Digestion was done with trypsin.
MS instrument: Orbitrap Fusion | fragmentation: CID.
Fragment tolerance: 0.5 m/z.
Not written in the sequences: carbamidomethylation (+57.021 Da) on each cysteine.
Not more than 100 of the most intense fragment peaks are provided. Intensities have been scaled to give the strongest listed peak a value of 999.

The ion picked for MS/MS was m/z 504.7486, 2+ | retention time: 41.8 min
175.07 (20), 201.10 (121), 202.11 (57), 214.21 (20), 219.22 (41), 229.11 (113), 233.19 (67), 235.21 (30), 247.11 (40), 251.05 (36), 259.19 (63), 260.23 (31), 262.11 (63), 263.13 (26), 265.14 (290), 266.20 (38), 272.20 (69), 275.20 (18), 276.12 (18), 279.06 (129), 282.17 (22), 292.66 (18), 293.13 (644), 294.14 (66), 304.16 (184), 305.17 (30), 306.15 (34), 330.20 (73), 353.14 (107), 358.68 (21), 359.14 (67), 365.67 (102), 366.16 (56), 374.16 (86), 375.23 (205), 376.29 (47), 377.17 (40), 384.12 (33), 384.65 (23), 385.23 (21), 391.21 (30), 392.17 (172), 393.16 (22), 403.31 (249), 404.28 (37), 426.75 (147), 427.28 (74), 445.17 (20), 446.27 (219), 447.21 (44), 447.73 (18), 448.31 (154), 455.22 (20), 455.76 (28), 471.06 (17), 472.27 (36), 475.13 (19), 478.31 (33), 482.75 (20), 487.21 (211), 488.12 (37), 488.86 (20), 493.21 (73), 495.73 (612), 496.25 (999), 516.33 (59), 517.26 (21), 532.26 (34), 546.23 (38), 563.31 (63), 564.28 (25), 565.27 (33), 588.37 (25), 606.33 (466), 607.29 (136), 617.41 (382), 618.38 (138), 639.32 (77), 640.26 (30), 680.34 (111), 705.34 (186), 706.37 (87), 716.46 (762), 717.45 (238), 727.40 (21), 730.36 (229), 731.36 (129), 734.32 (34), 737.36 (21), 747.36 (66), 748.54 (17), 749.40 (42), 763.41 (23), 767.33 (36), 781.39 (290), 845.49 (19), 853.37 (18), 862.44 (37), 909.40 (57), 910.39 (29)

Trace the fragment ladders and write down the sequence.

The uncharged mass of the precursor at m/z 504.7486 (2+) is 1007.483 Da.

From a start of water plus a proton (19.018), the y ions read from the C-terminal end:
y1 175.07: +156.05 = R
y2 272.20: +97.13 = P
y3 359.14: +86.94 = S
y4 446.27: +87.13 = S
y5 606.33: +160.06 = C(+57.02)
y6 705.34: +99.01 = V
y8 909.40: +204.06 = possibly F + G, or G + M(+15.99)
Last y ion to MH+: 99.09 = V

b ions read from the N-terminal end; the starting point is a proton (1.007):
b ion 304.16: +303.15 = possibly F + R, or M(+15.99) + R
b ion 403.31: +99.15 = V
b ion 563.31: +160.00 = C(+57.02)
b ion 737.36: +174.05 = maybe S + S
Gap from the last b ion to MH+ - H2O: 253.12 = possibly P + R

Combined: V<204.06>VCSSPR. These steps give only the mass of each gap.

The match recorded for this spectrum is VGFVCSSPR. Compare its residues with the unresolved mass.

The gap of 204.06 is GF, calculated 204.090.
Calculated mass 1007.486 Da; observed 1007.483 Da.

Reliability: confident, 99%
Peak assignments:
mz,ion
175.07,y1
272.20,y2
304.16,b3
353.14,y6(2+)
359.14,y3
375.23,a4
403.31,b4
404.28,b4 13C
426.75,y7(2+)
446.27,y4
447.21,y4 13C
495.73,precursor-H2O(2+)
563.31,b5
564.28,b5 13C
588.37,y5-H2O
606.33,y5
607.29,y5 13C
705.34,y6
706.37,y6 13C
737.36,b7
909.40,y8
910.39,y8 13C